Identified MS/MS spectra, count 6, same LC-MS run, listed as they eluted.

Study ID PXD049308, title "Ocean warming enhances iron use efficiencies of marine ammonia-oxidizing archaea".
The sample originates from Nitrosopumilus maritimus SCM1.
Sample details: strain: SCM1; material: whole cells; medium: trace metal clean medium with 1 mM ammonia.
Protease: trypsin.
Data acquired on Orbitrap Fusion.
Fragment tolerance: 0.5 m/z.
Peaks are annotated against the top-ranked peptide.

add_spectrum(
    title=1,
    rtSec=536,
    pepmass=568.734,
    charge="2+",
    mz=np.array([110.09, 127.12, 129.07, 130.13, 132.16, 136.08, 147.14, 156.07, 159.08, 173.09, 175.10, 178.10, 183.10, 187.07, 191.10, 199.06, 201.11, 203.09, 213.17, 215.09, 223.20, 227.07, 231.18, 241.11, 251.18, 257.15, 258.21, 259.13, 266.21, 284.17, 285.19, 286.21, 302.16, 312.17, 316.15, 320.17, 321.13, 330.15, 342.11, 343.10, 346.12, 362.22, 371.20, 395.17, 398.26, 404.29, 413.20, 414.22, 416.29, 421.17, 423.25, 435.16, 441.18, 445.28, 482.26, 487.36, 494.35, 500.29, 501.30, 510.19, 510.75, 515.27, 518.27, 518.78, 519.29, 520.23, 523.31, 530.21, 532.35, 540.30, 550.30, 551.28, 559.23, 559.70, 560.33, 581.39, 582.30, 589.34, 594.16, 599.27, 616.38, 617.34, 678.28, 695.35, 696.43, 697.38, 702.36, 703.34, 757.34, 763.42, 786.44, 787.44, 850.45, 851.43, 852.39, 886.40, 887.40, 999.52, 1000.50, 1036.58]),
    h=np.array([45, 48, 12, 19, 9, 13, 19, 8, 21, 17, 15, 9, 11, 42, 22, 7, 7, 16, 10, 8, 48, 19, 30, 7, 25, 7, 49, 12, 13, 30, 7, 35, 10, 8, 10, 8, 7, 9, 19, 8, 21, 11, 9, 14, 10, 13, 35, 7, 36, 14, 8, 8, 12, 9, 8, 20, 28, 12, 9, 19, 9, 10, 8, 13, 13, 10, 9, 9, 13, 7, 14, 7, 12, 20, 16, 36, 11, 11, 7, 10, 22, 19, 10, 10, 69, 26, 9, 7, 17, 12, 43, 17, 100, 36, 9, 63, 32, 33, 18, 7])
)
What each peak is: 191.10 -> y2+ +DG; 320.17 -> y3+ +E; 421.17 -> y4+ +T; 203.09 -> b2+ +SD; 518.27 -> b5+ +GEE; 173.09 -> y2-H2O+; 371.20 -> b4-H2O+; 599.27 -> b6-H2O+; 175.10 -> a2+; 559.70 -> precursor-H2O++
Proposed sequence: SDGEEVVTEDG (90%)
Modified residues: none | Protein's organism: Nitrosopumilus maritimus

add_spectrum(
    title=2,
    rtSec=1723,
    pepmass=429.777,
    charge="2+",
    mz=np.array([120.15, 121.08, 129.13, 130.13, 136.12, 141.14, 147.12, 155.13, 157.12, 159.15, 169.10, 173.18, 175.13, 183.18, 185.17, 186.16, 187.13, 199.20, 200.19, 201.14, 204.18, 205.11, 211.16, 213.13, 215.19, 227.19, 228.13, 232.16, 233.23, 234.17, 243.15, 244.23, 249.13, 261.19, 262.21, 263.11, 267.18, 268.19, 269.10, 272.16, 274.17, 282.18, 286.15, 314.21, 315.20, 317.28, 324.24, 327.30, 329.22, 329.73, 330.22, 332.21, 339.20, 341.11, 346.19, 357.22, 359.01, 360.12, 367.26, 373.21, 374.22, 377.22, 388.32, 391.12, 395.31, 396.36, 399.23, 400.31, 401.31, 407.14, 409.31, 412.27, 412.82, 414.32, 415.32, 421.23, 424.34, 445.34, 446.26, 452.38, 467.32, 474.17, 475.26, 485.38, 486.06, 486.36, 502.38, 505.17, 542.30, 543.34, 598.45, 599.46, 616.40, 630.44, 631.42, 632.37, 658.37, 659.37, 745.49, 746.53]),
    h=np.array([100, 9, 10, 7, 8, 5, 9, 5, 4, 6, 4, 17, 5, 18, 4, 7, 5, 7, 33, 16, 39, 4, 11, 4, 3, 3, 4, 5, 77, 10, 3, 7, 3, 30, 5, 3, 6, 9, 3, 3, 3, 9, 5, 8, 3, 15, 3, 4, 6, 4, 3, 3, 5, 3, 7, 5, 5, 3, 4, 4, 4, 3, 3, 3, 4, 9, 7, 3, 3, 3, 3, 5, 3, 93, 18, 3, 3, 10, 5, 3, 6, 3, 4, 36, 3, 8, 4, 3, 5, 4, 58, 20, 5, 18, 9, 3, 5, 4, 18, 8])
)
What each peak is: 147.12 -> y1+ +K; 204.18 -> y2+ +G; 317.28 -> y3+ +I; 414.32 -> y4+ +P; 485.38 -> y5+ +A; 598.45 -> y6+ +L; 745.49 -> y7+ +F; 261.19 -> b2+ +LF; 445.34 -> b4+ +LA; 542.30 -> b5+ +P; 129.13 -> y1-H2O+; 186.16 -> y2-H2O+; 396.36 -> y4-H2O+; 233.23 -> a2+; 120.15 -> immonium F; 415.32 -> y4+ M+1; 599.46 -> y6+ M+1; 746.53 -> y7+ M+1
Proposed sequence: LFLAPIGK (99%)
Modified residues: none | Protein's organism: Nitrosopumilus maritimus

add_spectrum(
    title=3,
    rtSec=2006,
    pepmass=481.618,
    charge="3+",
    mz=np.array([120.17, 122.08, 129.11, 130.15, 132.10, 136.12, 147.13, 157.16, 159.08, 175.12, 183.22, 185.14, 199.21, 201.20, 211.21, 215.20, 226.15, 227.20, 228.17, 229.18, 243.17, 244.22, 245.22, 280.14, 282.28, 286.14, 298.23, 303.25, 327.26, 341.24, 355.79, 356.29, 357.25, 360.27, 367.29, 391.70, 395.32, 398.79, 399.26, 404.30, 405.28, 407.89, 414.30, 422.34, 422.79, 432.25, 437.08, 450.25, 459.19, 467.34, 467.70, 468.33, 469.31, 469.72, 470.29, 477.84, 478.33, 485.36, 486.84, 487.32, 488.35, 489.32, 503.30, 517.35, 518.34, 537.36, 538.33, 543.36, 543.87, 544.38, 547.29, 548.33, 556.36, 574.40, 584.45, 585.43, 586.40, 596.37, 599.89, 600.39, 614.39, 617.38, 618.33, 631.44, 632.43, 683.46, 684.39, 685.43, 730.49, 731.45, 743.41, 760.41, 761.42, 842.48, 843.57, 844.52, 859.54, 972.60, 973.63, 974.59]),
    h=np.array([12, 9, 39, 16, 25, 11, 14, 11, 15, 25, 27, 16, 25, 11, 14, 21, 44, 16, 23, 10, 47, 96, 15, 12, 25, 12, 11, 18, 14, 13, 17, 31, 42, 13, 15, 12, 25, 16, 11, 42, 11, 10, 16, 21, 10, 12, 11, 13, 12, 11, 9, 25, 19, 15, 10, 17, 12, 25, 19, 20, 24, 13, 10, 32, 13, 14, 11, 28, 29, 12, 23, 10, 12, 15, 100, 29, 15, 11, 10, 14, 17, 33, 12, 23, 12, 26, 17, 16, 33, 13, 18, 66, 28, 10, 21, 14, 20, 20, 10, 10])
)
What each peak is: 147.13 -> y1+ +K; 244.22 -> y2+ +P; 357.25 -> y3+ +L; 485.36 -> y4+ +Q; 243.17 -> y4++; 584.45 -> y5+ +V; 683.46 -> y6+ +V; 404.30 -> b4+; 517.35 -> b5+ +L; 631.44 -> b6+ +N; 760.41 -> b7+ +E; 859.54 -> b8+ +V; 543.87 -> b10++ +VQ; 600.39 -> b11++ +L; 129.11 -> y1-H2O+; 226.15 -> y2-H2O+; 467.34 -> y4-H2O+; 468.33 -> y4-NH3+; 120.17 -> immonium F; 405.28 -> b4+ M+1; 518.34 -> b5+ M+1; 585.43 -> y5+ M+1; 632.43 -> b6+ M+1; 761.42 -> b7+ M+1
Proposed sequence: KGFALNEVVQLPK (99%)
Modified residues: none | Protein's organism: Nitrosopumilus maritimus

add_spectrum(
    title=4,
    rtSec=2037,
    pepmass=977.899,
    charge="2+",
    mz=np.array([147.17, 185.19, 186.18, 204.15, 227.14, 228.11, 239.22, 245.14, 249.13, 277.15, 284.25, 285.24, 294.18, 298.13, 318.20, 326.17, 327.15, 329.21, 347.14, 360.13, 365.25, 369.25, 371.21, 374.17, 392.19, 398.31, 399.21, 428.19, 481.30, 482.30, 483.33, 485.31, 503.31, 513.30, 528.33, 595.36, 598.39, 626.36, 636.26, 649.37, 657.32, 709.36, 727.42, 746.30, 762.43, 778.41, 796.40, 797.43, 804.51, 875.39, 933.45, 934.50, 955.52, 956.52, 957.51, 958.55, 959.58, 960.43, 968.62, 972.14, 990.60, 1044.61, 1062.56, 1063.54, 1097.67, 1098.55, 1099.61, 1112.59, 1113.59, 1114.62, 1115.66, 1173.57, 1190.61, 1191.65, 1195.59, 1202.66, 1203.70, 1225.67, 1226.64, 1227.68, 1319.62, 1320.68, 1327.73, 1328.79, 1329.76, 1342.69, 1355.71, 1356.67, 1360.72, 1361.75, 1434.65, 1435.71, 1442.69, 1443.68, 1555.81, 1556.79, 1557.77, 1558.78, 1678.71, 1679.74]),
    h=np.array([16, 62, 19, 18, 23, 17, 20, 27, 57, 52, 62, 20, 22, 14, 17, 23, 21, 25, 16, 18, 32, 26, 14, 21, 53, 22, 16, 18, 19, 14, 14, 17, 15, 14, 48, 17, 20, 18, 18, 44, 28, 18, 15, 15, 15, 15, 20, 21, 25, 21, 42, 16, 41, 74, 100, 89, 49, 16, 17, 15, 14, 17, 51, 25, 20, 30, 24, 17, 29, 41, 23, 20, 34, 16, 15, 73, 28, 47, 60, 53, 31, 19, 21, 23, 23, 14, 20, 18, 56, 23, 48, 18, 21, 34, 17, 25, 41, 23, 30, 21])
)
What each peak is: 147.17 -> y1+ +K; 294.18 -> y2+ +F; 365.25 -> y3+ +A; 528.33 -> y4+ +Y; 657.32 -> y5+ +E; 804.51 -> y6+ +F; 933.45 -> y7+ +E; 1062.56 -> y8+ +E; 1190.61 -> y9+ +Q; 1319.62 -> y10+ +E; 1434.65 -> y11+ +D; 1678.71 -> y13+ +DE; 277.15 -> b2+ +FE; 392.19 -> b3+ +D; 636.26 -> b5+ +ED; 1173.57 -> y9-NH3+; 374.17 -> b3-H2O+; 503.31 -> b4-H2O+; 875.39 -> b7-H2O+; 249.13 -> a2+; 934.50 -> y7+ M+1; 1063.54 -> y8+ M+1; 1191.65 -> y9+ M+1; 1320.68 -> y10+ M+1; 1435.71 -> y11+ M+1; 1679.74 -> y13+ M+1
Proposed sequence: FEDEDEQEEFEYAFK (99%)
Modified residues: none | Protein's organism: Nitrosopumilus maritimus

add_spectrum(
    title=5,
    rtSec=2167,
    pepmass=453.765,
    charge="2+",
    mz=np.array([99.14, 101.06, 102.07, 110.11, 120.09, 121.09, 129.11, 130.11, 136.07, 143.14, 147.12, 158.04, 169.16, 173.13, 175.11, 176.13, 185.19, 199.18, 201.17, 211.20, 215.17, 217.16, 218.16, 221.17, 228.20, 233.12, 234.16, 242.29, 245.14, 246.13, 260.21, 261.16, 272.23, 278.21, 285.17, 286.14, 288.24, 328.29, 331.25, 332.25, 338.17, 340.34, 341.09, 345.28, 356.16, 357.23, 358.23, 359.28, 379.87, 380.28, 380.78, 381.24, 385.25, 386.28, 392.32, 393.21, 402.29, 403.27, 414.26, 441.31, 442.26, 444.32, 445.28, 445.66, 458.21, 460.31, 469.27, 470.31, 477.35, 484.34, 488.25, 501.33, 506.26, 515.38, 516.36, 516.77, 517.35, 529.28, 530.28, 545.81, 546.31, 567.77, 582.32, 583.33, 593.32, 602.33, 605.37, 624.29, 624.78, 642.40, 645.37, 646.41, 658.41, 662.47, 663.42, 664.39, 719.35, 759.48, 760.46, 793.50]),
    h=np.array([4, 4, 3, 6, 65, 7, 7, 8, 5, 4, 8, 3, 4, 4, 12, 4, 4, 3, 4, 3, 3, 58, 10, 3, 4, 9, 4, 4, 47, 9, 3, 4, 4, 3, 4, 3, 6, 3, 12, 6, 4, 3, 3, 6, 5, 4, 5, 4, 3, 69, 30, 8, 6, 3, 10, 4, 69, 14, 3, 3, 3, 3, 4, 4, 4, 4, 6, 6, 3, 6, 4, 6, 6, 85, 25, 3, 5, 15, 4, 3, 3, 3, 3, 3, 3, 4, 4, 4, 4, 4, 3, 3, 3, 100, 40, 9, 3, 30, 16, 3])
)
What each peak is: 175.11 -> y1+ +R; 288.24 -> y2+ +I; 345.28 -> y3+ +G; 402.29 -> y4+ +G; 515.38 -> y5+ +I; 662.47 -> y6+ +F; 759.48 -> y7+ +P; 380.28 -> y7++; 245.14 -> b2+ +FP; 392.32 -> b3+ +F; 328.29 -> y3-NH3+; 385.25 -> y4-NH3+; 645.37 -> y6-NH3+; 217.16 -> a2+; 393.21 -> b3+ M+1; 403.27 -> y4+ M+1; 516.36 -> y5+ M+1; 663.42 -> y6+ M+1; 760.46 -> y7+ M+1
Proposed sequence: FPFIGGIR (99%)
Modified residues: none | Protein's organism: Nitrosopumilus maritimus

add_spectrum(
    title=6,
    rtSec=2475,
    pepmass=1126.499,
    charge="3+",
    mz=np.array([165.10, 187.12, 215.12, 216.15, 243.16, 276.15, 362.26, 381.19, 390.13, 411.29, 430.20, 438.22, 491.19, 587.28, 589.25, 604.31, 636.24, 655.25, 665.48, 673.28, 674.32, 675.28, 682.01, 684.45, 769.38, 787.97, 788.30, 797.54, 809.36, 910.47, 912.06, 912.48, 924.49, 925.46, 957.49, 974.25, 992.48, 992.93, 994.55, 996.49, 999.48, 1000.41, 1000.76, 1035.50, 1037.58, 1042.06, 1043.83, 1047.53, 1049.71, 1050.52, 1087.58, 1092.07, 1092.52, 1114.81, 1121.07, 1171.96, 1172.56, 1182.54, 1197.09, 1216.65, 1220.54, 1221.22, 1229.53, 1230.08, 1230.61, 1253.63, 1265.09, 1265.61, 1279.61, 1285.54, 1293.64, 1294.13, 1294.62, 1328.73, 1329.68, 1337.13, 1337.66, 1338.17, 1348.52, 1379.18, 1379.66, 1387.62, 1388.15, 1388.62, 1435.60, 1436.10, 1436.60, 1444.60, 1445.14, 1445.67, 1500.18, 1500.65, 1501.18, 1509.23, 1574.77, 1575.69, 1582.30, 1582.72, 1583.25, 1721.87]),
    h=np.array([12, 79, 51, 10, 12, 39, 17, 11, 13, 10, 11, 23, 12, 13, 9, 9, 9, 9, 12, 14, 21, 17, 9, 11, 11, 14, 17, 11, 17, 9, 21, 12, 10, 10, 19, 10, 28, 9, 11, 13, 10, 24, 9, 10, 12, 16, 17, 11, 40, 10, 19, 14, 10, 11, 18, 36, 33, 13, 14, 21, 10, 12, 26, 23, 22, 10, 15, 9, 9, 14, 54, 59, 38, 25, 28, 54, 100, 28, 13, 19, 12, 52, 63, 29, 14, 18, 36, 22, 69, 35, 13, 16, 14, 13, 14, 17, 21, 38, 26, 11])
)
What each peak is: 381.19 -> y3+ +FSK; 438.22 -> y4+ +G; 809.36 -> y7+ +KEN; 924.49 -> y8+ +D; 1087.58 -> y9+ +Y; 1216.65 -> y10+ +E; 674.32 -> y11++ +M; 1574.77 -> y14+ +GGL; 787.97 -> y14++; 1721.87 -> y15+ +F; 912.06 -> y16++ +T; 1092.07 -> y19++ +TVC(cam); 1171.96 -> y20++ +C(cam); 1229.53 -> y21++ +D; 1265.09 -> y22++ +A; 1293.64 -> y23++ +G; 1337.13 -> y24++ +S; 1387.62 -> y25++ +T; 1444.60 -> y26++ +N; 1582.30 -> y28++ +FQ; 215.12 -> b2+ +TI; 362.26 -> b3+ +F; 604.31 -> b5+ +QN; 1035.50 -> b10+; 587.28 -> b5-NH3+; 1279.61 -> b12-NH3+; 187.12 -> a2+
Proposed sequence: TIFQNTSGADC(cam)TVC(cam)TFGGLMEYDKENGFSK (99%)
Modified residues: carbamidomethylation on C11 and carbamidomethylation on C14 | Protein's organism: Nitrosopumilus maritimus